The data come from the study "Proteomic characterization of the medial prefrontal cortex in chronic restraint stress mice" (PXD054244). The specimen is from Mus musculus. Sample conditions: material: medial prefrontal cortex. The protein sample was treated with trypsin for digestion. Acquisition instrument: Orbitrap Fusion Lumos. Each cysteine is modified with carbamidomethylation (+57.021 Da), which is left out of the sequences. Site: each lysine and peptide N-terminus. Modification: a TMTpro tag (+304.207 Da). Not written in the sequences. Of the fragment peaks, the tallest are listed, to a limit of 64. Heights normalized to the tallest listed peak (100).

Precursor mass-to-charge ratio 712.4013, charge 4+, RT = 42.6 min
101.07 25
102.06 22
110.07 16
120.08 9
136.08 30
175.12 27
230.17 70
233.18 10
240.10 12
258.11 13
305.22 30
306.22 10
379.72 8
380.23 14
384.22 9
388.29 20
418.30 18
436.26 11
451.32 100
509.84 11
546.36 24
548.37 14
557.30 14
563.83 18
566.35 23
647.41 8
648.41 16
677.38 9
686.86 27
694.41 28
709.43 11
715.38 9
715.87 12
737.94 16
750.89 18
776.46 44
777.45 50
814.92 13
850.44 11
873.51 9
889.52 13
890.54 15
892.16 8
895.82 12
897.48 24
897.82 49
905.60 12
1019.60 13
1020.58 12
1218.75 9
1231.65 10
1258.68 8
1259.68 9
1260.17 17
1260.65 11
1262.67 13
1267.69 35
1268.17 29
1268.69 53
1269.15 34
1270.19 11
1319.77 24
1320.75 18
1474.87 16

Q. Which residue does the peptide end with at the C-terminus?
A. That is arginine (R).

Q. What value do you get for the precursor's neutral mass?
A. 2845.576 Da, the result of (m/z minus 1.00728) times 4.

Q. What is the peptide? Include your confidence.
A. MKEEMDGAQAELNALKR (firm, 99%)

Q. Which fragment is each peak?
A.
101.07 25 imm Q
102.06 22 imm E
110.07 16 ?
120.08 9 ?
136.08 30 ?
175.12 27 y1
230.17 70 ?
233.18 10 ?
240.10 12 ?
258.11 13 ?
305.22 30 whole tag
306.22 10 ?
379.72 8 ?
380.23 14 ?
384.22 9 ?
388.29 20 ?
418.30 18 ?
436.26 11 b1
451.32 100 ?
509.84 11 y6 2+
546.36 24 ?
548.37 14 ?
557.30 14 ?
563.83 18 b4 2+
566.35 23 ?
647.41 8 ?
648.41 16 ?
677.38 9 ?
686.86 27 b6 2+
694.41 28 ?
709.43 11 y10 2+
715.38 9 b7 2+
715.87 12 b7 2+ 13C
737.94 16 y11 2+
750.89 18 b8 2+
776.46 44 ?
777.45 50 ?
814.92 13 b9 2+
850.44 11 b10 2+
873.51 9 ?
889.52 13 ?
890.54 15 ?
892.16 8 ?
895.82 12 ?
897.48 24 ?
897.82 49 ?
905.60 12 y5
1019.60 13 ?
1020.58 12 ?
1218.75 9 y8
1231.65 10 ?
1258.68 8 ?
1259.68 9 ?
1260.17 17 ?
1260.65 11 ?
1262.67 13 ?
1267.69 35 ?
1268.17 29 ?
1268.69 53 ?
1269.15 34 ?
1270.19 11 ?
1319.77 24 ?
1320.75 18 ?
1474.87 16 y11

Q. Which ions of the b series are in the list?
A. b1, b4, b6, b7, b8, b9 and b10.